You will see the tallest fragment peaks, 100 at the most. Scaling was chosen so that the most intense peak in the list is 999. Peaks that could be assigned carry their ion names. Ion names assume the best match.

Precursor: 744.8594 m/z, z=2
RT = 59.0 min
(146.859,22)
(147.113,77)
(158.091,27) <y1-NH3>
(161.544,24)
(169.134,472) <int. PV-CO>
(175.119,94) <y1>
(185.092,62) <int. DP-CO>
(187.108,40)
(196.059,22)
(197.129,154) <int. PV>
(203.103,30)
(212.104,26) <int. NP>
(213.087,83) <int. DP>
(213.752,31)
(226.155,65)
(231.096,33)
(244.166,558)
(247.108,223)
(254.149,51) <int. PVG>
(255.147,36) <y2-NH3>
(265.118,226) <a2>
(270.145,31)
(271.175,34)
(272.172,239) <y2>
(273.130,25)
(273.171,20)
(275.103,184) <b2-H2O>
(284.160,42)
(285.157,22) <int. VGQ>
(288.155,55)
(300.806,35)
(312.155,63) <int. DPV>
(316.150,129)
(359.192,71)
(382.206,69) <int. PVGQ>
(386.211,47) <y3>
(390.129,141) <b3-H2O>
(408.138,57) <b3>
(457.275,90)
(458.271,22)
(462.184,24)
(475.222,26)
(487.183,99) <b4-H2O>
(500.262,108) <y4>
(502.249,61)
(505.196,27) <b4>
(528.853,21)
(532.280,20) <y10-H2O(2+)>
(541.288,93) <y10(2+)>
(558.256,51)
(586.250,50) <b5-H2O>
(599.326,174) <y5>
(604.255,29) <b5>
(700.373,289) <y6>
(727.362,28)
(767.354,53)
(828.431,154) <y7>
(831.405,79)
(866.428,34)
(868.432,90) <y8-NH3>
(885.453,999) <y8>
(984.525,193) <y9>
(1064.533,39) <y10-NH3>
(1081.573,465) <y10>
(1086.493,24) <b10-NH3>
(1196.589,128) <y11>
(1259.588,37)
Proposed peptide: EYDPVGQTVNNPR
Posterior probability: 0.99
Lower-ranked matches: -
Molecular formula: C63H97N19O23; Intensity explained: 71%; Cleavages seen: 11 of 12; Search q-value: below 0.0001; Source protein: Exportin-2 (Cse1l, A0ABK0L107); Location: 913-925; Taxon: Rattus norvegicus; Order not shown by the fragments: E1-Y2

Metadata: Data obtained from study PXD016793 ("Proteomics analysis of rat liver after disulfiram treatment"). Taxonomy: Rattus norvegicus. Conditions of this sample: strain: Sprague-Dawley; material: liver; treatment: disulfiram; dose: 100 mg/kg body weight; medium: standard diet; time: 12 weeks. Protease for the digest: trypsin. Setup: Q Exactive, HCD.